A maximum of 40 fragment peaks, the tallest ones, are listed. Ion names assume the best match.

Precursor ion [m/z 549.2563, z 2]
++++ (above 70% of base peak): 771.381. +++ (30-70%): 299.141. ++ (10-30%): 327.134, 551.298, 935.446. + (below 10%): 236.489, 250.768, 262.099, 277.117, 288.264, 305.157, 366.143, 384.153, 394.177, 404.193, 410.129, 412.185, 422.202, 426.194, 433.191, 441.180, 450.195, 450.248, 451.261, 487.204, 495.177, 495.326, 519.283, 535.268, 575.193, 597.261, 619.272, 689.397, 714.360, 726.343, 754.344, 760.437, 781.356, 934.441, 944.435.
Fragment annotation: y4 at 450.25; y5 at 551.30; y6 at 714.36; y7 at 771.38; y8 at 934.44; b2 at 327.13; b3 at 384.15; y2-NH3 at 305.16; y7-NH3 at 754.34; b3-H2O at 366.14; a2 at 299.14
Peptide: YYGYTGAFR
ID confidence: almost certain
Backbone bonds with an ion: 5 of 8
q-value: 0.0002

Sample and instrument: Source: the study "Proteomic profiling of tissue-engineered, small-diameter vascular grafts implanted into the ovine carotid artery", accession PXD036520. Sample: Ovis aries. The protein sample was treated with trypsin for digestion. Run on timsTOF Pro.